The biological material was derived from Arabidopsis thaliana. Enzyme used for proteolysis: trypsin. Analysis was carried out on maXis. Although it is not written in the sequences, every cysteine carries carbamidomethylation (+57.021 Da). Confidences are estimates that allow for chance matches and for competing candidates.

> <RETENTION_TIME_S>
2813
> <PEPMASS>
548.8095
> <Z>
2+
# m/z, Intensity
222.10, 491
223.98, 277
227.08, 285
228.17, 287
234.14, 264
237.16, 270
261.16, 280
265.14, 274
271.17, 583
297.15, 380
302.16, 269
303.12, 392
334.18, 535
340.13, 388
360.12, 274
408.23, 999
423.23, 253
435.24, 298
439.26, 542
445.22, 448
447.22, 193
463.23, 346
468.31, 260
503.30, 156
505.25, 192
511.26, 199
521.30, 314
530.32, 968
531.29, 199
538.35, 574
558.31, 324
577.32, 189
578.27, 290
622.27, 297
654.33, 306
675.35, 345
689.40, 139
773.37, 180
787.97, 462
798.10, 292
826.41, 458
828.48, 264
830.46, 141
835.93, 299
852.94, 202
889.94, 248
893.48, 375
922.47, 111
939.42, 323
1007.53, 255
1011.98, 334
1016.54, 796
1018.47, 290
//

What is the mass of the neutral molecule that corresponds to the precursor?
Neutral mass = 2 × (m/z − 1.00728) = 1095.604 Da.

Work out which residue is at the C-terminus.
Lysine (K).

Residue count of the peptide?
The peptide is 10 residues long.

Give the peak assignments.
- 261.16: y3 +GGK
- 408.23: y4 +F
- 521.30: y5 +L
- 463.23: b4
- 689.40: b6 +IL
- 893.48: b8 +FG
- 445.22: b4-H2O
- 334.18: a3

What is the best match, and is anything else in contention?
(pyro)-QLHTILFGGK
Match probability: 0.99

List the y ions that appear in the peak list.
y3, y4 and y5.

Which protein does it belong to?
DEK domain-containing chromatin-associated protein 4 (DEK4, F4K4Y5), residues 385 to 394 (other genes whose proteins hold it: 4).